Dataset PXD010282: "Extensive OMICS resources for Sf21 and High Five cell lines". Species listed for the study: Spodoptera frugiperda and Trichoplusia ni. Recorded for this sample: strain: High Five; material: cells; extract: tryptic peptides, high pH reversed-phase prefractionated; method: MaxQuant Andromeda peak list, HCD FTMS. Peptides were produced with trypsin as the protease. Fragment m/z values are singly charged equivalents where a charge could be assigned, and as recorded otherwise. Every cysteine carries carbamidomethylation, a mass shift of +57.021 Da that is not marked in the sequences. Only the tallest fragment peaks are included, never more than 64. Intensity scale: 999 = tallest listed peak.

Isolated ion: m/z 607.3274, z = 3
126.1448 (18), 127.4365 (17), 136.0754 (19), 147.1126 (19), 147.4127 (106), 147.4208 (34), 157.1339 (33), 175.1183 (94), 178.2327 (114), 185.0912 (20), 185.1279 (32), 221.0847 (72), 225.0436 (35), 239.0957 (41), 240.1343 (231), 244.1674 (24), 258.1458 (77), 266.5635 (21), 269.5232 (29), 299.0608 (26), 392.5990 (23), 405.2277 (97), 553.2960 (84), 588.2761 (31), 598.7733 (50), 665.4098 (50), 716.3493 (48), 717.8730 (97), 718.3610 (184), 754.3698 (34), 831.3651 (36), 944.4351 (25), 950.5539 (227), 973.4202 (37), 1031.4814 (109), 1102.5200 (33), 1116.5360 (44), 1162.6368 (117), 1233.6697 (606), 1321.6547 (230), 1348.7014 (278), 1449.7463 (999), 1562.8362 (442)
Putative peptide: GSLLTDAPDERPPPARK
Certainty: 0.99
Modifications: none
Monoisotopic mass: 1818.9588 Da
Matched peaks:
126.1448 18 unassigned
127.4365 17 unassigned
136.0754 19 unassigned
147.1126 19 y1
147.4127 106 unassigned
147.4208 34 unassigned
157.1339 33 unassigned
175.1183 94 unassigned
178.2327 114 unassigned
185.0912 20 unassigned
185.1279 32 unassigned
221.0847 72 unassigned
225.0436 35 unassigned
239.0957 41 unassigned
240.1343 231 b3-H2O
244.1674 24 unassigned
258.1458 77 b3
266.5635 21 unassigned
269.5232 29 unassigned
299.0608 26 unassigned
392.5990 23 unassigned
405.2277 97 unassigned
553.2960 84 unassigned
588.2761 31 unassigned
598.7733 50 unassigned
665.4098 50 y6
716.3493 48 unassigned
717.8730 97 unassigned
718.3610 184 unassigned
754.3698 34 unassigned
831.3651 36 unassigned
944.4351 25 unassigned
950.5539 227 y8
973.4202 37 unassigned
1031.4814 109 unassigned
1102.5200 33 unassigned
1116.5360 44 unassigned
1162.6368 117 y10
1233.6697 606 y11
1321.6547 230 unassigned
1348.7014 278 y12
1449.7463 999 y13
1562.8362 442 y14